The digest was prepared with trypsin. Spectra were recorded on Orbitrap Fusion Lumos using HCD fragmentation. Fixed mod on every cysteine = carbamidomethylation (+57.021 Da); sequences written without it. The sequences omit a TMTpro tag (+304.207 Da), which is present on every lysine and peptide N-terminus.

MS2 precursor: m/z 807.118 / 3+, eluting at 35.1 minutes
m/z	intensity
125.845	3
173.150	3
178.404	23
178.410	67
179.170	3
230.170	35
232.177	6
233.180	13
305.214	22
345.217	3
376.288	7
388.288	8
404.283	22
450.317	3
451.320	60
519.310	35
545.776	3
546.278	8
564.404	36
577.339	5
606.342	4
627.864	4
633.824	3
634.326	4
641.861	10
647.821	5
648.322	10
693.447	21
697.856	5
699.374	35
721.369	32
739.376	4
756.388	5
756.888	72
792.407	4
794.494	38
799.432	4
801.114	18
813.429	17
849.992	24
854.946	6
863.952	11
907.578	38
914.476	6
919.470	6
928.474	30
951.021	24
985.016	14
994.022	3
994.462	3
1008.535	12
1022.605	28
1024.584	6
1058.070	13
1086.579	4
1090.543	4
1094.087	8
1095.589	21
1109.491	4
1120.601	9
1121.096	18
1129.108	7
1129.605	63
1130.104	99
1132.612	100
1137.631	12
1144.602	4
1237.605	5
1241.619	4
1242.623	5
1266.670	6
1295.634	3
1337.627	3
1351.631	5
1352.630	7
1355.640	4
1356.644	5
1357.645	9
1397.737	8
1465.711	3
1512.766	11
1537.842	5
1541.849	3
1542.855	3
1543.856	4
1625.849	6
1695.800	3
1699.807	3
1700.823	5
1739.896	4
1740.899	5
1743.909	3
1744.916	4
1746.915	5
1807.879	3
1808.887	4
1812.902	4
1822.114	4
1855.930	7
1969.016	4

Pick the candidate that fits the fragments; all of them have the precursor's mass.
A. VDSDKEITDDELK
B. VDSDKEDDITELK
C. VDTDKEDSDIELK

Answer: B
The b and y ion matches total 19 for A, 28 for B and 12 for C.

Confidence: 0.99
Peak assignments: cleaved tag (305.214) | a1 (376.288) | b1 (404.283) | y1 (451.320) | b2 (519.310) | y2 (564.404) | b5++ (577.339) | b3 (606.342) | b6++ (641.861) | y3 (693.447) | b7++ (699.374) | b4 (721.369) | b8++ (756.888) | int. DKED (792.407) | y4 (794.494) | prec-H2O+++ (801.114) | b9++ (813.429) | y9++ (849.992) | b10-H2O++ (854.946) | b10++ (863.952) | y5 (907.578) | b11-H2O++ (919.470) | b11++ (928.474) | y11++ (951.021) | b12++ (985.016) | y12++ (1008.535) | y6 (1022.605) | y7-NH3 (1120.601) | y7 (1137.631) | y8 (1266.670) | b7 (1397.737) | b8 (1512.766) | b9 (1625.849) | b11 (1855.930) | b12 (1969.016)